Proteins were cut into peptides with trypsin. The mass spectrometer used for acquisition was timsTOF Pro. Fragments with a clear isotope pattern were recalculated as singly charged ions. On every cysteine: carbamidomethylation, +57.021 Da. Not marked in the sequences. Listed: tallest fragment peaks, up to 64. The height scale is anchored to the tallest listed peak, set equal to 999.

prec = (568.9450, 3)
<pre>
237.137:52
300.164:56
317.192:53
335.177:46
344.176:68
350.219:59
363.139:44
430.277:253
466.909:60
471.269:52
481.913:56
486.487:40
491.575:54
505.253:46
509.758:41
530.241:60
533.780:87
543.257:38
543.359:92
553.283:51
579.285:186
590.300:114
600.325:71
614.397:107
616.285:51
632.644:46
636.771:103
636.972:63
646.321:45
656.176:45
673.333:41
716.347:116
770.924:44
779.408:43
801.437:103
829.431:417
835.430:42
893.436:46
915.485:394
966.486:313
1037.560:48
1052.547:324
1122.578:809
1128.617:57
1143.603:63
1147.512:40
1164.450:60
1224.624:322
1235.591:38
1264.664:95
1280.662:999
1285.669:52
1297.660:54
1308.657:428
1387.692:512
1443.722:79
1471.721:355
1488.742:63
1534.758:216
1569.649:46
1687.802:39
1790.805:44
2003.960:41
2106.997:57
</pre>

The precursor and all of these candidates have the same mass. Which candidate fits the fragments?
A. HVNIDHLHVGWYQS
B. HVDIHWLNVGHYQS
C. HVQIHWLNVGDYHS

HVNIDHLHVGWYQS, candidate A.

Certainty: confident, 99%
Identified fragments: b(2) at 237.137; int. LHV at 350.219; b(10)-NH3(2+) at 553.283; b(5) at 579.285; b(11)-NH3(2+) at 646.321; b(6) at 716.347; a(7) at 801.437; b(7) at 829.431; b(8) at 966.486; b(10) at 1122.578; a(11) at 1280.662; b(11) at 1308.657; a(12) at 1443.722; b(12) at 1471.721